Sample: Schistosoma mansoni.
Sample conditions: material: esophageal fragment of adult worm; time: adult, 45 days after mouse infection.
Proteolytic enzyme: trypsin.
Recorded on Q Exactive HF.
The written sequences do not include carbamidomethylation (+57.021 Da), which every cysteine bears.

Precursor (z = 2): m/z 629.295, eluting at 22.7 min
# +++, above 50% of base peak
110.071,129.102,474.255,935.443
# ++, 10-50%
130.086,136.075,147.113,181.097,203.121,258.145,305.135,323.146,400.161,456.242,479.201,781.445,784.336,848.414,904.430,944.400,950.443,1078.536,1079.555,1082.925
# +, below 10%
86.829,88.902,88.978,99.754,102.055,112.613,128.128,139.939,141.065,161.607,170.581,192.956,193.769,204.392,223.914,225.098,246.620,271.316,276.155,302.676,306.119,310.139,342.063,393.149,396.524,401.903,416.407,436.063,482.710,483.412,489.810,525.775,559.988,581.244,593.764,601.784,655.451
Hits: {"ANHSSWTPTEK": "99%"}
Monoisotopic mass: 1256.5786 Da | Matched intensity: 57% | Bond coverage: 5 of 10 | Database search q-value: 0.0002 | From protein: Dihydropteridine reductase (G4VCD7) | Neutral mass: 1256.575 Da | Residues the ladder does not order: A1-H3, S5-T7, P8-T9
Fragment assignments: 147.113 y1, 276.155 y2, 474.255 y4, 848.414 y7, 935.443 y8, 323.146 b3, 784.336 b7, 129.102 y1-H2O, 130.086 y1-NH3, 258.145 y2-H2O, 456.242 y4-H2O, 305.135 b3-H2O, 306.119 b3-NH3, 393.149 b4-NH3, 479.201 b5-H2O, 225.098 internal-HS, 102.055 E immonium, 110.071 H immonium